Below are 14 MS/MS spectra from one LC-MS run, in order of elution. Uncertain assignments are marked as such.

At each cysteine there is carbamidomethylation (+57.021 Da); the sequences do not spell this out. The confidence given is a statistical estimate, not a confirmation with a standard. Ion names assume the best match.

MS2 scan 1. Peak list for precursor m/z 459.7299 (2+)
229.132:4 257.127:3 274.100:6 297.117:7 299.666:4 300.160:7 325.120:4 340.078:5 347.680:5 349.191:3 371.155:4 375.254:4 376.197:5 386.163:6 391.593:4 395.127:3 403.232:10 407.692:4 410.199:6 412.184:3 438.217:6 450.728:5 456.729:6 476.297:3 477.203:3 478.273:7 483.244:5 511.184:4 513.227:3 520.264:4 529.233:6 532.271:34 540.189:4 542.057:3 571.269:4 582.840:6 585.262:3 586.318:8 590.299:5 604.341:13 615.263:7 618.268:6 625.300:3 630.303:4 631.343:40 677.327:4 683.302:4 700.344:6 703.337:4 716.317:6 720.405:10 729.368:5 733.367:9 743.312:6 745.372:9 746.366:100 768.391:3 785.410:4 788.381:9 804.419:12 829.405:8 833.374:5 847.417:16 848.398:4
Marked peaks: y3 = 403.232, y4 = 532.271, y5 = 631.343, y6 = 746.366, p-H2O++ = 450.728
Ranked matches:
- TADVEVER | likely, 65%

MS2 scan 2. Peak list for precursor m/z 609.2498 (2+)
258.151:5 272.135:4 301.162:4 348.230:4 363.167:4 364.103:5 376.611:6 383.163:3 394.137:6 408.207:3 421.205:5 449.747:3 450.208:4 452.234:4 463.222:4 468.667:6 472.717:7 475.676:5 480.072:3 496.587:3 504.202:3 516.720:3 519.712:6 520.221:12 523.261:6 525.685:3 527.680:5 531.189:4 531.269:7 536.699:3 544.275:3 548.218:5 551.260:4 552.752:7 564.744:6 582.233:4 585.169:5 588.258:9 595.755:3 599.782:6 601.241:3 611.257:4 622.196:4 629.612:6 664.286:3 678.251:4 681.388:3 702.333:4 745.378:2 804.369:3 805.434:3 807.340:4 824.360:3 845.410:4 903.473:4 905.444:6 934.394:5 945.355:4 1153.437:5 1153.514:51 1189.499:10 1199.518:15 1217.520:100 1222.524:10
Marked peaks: -
Ranked matches: unidentified

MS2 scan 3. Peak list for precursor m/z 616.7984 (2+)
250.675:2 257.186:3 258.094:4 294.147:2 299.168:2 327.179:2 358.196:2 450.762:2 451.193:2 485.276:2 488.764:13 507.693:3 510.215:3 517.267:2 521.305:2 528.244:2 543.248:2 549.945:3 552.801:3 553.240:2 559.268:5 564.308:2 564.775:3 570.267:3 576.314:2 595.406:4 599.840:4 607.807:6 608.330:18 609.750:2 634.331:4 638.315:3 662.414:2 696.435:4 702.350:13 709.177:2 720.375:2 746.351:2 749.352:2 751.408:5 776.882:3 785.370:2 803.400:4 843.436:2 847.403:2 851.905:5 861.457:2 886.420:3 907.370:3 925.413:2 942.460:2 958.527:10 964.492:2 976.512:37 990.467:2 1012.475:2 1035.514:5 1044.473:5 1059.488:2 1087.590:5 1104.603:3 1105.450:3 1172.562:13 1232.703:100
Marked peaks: -
Ranked matches: unknown

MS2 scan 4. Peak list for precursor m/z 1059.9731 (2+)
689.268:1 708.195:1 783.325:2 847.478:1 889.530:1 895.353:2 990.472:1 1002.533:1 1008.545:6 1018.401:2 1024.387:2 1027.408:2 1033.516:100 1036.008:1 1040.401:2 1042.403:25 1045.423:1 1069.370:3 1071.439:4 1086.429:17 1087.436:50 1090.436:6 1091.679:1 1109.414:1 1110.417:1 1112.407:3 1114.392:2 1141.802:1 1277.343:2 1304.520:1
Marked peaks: -
Ranked matches: none found

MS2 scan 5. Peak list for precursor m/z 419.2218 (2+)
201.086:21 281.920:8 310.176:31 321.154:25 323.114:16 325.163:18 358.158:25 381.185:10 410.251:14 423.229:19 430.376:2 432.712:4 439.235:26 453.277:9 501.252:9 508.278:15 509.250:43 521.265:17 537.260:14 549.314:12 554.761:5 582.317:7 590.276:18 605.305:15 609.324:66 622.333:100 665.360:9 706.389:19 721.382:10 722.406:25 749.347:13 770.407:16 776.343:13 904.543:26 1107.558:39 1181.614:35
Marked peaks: y2 = 310.176, y5 = 609.324, y6 = 722.406, b3 = 358.158
Ranked matches:
- DLEAVYK | toss-up, 55%

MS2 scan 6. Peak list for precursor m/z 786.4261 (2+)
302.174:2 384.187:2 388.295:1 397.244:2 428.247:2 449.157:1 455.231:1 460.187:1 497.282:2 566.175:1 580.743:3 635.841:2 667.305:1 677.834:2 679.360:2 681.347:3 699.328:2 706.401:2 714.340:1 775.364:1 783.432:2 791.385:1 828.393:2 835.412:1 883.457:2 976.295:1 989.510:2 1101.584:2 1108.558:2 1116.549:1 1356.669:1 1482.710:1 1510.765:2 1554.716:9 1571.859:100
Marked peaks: -
Ranked matches: no peptide assigned

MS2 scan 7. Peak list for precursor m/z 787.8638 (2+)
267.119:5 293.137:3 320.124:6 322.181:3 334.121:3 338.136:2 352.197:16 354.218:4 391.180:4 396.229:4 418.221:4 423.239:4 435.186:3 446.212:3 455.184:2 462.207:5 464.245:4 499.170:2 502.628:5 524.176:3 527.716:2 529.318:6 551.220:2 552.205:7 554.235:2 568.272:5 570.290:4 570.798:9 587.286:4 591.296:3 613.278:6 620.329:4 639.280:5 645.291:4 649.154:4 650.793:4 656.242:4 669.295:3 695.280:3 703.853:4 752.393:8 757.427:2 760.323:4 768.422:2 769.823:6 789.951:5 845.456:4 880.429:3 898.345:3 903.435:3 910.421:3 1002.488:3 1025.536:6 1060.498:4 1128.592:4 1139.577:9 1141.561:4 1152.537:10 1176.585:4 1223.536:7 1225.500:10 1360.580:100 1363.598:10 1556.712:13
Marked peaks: y3 = 391.180, y4 = 551.220, y10 = 1223.536, y11 = 1360.580, b3 = 352.197, b4 = 423.239
Ranked matches:
- TLHAEDLMICDEK | very likely, 90%

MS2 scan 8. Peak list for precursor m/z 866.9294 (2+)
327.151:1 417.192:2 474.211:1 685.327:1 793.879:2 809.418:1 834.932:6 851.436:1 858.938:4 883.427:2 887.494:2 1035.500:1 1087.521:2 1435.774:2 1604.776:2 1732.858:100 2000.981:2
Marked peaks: y14 = 1604.776, b14++ = 793.879, p-CH4SO++ = 834.932, p = 1732.858
Ranked matches:
- KAMLANM[Oxidation]ACSLIEHK | toss-up, 40%
- KAM[Oxidation]LANMACSLIEHK | long shot, 20%
Too few site-determining ions to place the modification firmly.

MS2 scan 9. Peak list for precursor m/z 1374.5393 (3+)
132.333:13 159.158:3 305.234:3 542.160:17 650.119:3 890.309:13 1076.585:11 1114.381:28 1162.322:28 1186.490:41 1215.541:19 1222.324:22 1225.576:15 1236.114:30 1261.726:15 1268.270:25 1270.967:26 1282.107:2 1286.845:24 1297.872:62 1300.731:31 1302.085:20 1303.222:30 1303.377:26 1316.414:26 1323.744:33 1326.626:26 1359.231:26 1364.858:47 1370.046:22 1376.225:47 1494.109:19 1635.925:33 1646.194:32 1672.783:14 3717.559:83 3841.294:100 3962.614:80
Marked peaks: -
Ranked matches: not identified

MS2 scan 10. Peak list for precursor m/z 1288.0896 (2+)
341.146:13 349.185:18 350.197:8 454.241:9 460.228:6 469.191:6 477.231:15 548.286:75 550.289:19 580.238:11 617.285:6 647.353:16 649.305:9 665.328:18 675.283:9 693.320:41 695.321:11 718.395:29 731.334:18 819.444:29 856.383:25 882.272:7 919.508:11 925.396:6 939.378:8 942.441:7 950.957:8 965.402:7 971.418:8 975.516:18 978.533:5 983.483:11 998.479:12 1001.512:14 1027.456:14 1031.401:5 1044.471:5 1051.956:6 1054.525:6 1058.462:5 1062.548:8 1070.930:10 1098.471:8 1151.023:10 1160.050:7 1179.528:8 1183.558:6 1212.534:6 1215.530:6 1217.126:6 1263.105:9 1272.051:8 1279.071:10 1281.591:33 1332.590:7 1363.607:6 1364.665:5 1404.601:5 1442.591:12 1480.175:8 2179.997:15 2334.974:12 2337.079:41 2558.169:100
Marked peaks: y3 = 349.185, y5 = 548.286, y6 = 647.353, y7 = 718.395, y8 = 819.444, y10 = 975.516, y11 = 1062.548, y20++ = 998.479, b5 = 580.238, b6 = 693.320, b7 = 856.383, b9 = 1027.456, b10 = 1098.471, b11 = 1212.534, b13 = 1442.591, y4-NH3 = 460.228, y23-NH3++ = 1160.050, a6 = 665.328, p-H2O++ = 1279.071, int. QPD = 341.146, int. PDQIYN = 731.334
Ranked matches:
- [Gln->pyro-Glu]-QQPDQIYNGANDDASGVTAVAQMAK | near certain, 99%

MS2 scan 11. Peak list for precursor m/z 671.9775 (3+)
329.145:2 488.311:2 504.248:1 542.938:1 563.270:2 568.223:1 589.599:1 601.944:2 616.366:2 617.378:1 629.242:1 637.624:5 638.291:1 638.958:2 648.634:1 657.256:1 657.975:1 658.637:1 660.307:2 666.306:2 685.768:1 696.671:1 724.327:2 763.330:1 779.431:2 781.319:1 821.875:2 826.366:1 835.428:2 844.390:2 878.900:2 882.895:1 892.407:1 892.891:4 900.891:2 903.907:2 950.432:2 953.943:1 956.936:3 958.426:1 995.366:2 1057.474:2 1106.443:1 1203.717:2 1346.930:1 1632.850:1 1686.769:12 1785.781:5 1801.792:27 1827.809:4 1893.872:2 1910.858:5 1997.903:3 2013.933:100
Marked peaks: -
Ranked matches: unassigned

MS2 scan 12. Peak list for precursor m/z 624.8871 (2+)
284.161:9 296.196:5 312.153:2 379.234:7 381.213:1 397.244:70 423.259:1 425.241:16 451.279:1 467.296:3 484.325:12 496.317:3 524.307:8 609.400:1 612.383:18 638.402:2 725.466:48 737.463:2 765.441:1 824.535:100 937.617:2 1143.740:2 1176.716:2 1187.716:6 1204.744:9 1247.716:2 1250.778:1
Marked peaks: -
Ranked matches: not identified

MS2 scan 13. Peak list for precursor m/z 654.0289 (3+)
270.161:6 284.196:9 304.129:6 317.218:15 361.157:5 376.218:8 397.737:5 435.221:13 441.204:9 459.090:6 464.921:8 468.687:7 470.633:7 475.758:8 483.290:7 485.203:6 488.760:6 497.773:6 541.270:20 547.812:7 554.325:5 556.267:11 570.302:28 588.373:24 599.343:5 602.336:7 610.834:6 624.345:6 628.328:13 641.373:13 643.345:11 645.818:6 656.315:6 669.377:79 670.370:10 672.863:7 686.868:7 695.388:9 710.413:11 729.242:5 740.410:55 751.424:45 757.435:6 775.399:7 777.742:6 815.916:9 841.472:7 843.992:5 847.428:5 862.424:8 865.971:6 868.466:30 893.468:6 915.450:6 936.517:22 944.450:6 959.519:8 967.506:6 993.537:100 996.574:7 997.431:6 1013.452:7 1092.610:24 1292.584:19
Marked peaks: y3 = 317.218, y6 = 588.373, y7 = 751.424, y7++ = 376.218, y9 = 936.517, y10 = 993.537, y11 = 1092.610, y12++ = 610.834, b6 = 570.302, b7 = 669.377, b8 = 740.410, b9 = 868.466, y10-NH3++ = 488.760, a7 = 641.373, int. AIV = 284.196, int. YGTI = 435.221
Ranked matches:
- WAGAAIVAQVGGQYGTIIGK | very likely, 90%

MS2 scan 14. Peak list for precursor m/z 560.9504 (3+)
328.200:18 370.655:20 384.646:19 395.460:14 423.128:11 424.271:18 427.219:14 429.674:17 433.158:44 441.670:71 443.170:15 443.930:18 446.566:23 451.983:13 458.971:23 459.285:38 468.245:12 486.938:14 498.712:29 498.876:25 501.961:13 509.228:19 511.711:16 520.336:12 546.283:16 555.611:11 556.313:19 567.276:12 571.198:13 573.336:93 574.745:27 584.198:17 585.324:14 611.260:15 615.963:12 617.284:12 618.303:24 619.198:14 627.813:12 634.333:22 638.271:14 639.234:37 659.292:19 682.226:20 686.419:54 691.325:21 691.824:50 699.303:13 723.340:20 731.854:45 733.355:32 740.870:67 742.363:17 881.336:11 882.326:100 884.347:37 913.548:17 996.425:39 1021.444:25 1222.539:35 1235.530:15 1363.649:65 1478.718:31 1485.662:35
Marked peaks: -
Ranked matches: not identified

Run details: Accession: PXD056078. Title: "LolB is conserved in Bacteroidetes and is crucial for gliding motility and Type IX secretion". The sample was obtained from Flavobacterium johnsoniae. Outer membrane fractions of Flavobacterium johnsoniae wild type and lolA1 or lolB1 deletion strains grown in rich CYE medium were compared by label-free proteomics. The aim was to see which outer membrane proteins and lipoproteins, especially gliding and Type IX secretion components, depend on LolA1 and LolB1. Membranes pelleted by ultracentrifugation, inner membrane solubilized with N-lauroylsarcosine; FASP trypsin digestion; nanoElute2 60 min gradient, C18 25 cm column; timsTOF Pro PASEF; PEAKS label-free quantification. Enzyme: trypsin. What were the spectra measured on? timsTOF Pro.